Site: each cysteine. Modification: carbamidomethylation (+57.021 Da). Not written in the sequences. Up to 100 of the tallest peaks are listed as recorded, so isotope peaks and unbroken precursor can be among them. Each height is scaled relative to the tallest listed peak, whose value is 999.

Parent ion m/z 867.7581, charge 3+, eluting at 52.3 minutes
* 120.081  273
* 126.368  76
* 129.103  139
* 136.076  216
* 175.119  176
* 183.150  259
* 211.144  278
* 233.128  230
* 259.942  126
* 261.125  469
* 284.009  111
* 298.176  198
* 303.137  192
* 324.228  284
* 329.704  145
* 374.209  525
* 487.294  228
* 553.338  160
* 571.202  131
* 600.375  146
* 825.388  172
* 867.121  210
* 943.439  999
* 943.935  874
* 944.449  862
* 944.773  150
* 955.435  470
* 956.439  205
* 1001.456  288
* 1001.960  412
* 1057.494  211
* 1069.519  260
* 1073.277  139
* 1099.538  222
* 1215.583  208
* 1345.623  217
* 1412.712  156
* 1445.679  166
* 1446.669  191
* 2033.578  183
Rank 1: YPLIIDPSGQATEFIMNEYKDR as its M+1 isotope
P(correct): 45%
Other contenders: YPLIIDPSGQ[+0.9840]ATEFIMNEYKDR [25%]; YPLIIDPSGQATEFIMN[+0.9840]EYKDR [20%]
Precursor neutral mass: 2600.252 Da (M+1 peak)
Peak assignments for the leading candidate:
ion	m/z
y(1)	175.119
y(7)	955.435
y(9)	1215.583
y(11)	1445.679
y(16)++	943.439
y(18)++	1057.494
b(2)	261.125
b(3)	374.209
b(4)	487.294
b(5)	600.375
a(2)	233.128
int(PL-CO)	183.150
int(PL)	211.144
int(PLI)	324.228
immonium F	120.081
immonium Y	136.076
y(16)++ iso1	943.935
y(7) iso1	956.439

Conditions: The sample derives from Homo sapiens. Proteins were subjected to digestion with trypsin. Fragment ions were generated by HCD.